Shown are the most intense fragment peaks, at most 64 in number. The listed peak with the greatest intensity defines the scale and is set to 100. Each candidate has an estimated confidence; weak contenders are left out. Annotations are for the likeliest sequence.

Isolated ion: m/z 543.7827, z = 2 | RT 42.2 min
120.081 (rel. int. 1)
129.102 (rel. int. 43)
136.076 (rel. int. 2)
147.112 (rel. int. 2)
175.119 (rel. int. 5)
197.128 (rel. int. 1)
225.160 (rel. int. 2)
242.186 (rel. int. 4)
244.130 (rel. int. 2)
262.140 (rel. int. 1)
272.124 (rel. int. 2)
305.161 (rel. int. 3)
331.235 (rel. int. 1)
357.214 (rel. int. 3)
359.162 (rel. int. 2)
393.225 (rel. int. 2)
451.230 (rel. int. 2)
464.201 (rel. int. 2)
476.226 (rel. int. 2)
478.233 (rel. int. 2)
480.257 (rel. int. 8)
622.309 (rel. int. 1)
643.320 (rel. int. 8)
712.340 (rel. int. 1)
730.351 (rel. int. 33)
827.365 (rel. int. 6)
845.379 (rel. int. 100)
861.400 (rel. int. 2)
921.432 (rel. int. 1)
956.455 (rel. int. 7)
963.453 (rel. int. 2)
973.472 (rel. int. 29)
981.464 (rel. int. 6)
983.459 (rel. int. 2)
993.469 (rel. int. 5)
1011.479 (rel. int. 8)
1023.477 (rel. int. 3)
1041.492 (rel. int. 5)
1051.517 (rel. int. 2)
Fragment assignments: imm. F = 120.081; imm. Y = 136.076; y(1)+ = 175.119; b(2)-NH3+ = 225.160; b(2)+ = 242.186; internal-KD = 244.130; y(2)-NH3+ = 305.161; b(3)+ = 357.214; y(3)+ = 393.225; y(8)-H2O++ = 478.233; y(4)+ = 480.257; y(5)+ = 643.320; y(6)-H2O+ = 712.340; y(6)+ = 730.351; y(7)-H2O+ = 827.365; y(7)+ = 845.379; y(8)-NH3+ = 956.455; y(8)+ = 973.472
Top hit: LKDSYSAFR (0.99)
PTMs: none | Share of listed intensity explained: 70% | Neutral mass: 1085.551 Da | Order taken from the database: A7-F8

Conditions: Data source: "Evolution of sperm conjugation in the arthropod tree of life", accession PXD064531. Recorded for this sample: organism: Cuerna striata; material: spermatostyles (pooled from several males); extract: SDS-PAGE gel slice, in-gel tryptic digest; fraction: gel slice 3. Protein digestion was performed with trypsin. MS instrument: Orbitrap Fusion Lumos.